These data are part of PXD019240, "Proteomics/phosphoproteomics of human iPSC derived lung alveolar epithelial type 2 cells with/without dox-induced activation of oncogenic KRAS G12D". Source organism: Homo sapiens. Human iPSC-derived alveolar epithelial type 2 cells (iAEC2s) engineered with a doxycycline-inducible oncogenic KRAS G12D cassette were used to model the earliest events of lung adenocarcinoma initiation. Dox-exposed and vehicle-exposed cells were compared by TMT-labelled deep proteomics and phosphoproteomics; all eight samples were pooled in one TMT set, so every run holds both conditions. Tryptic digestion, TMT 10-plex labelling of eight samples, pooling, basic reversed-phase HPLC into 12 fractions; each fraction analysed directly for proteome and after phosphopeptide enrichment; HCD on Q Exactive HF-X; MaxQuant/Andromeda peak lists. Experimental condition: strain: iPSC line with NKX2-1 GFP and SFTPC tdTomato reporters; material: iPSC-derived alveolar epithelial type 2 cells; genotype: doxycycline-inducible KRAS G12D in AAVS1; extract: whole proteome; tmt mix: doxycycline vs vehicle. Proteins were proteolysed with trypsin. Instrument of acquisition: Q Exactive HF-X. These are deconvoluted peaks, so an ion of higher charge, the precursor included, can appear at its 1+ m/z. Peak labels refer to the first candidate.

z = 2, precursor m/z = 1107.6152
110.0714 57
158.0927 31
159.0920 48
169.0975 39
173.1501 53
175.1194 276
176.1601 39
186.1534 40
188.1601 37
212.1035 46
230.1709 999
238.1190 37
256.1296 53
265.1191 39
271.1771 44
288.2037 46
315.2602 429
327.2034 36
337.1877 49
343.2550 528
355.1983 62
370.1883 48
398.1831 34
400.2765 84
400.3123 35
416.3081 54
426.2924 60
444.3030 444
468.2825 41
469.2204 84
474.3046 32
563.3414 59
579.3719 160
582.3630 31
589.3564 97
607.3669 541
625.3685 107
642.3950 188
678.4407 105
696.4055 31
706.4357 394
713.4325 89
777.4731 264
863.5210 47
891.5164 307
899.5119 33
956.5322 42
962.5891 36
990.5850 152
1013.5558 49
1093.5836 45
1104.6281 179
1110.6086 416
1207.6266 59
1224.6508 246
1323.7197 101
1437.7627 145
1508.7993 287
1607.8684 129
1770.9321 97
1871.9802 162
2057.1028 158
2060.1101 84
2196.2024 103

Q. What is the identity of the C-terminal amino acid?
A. R, arginine.

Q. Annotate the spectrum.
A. y1 at 175.12, y2 at 288.20, y4 at 474.30, y6 at 642.40, y7 at 713.43, y8 at 899.51, y9 at 956.53, y10 at 1013.56, y11 at 1110.61, y12 at 1224.65, y13 at 1323.72, y14 at 1437.76, y15 at 1508.80, y16 at 1607.87, y17 at 1770.93, y18 at 1871.98, b1 at 343.26, b2 at 444.30, b3 at 607.37, b4 at 706.44, b5 at 777.47, b6 at 891.52, b7 at 990.59, b8 at 1104.63, y1-NH3 at 158.09, y2-NH3 at 271.18, y6-NH3 at 625.37, y7-NH3 at 696.41, y11-NH3 at 1093.58, y12-NH3 at 1207.63, b2-H2O at 426.29, b3-H2O at 589.36, a1 at 315.26, a2 at 416.31, a3 at 579.37, a4 at 678.44, a6 at 863.52, a7 at 962.59, int AP at 169.10, int NP at 212.10, int PAS-H2O at 238.12, int PAS at 256.13, int TY at 265.12, int PASV at 355.20, int PGGW at 398.18, int PASVL at 468.28, int PGGWA at 469.22, W immonium at 159.09, tag ion at 230.17

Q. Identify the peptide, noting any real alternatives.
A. (+229.16)-ITYVANVNPGGWAPASVLR [99%]

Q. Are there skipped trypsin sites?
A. Zero.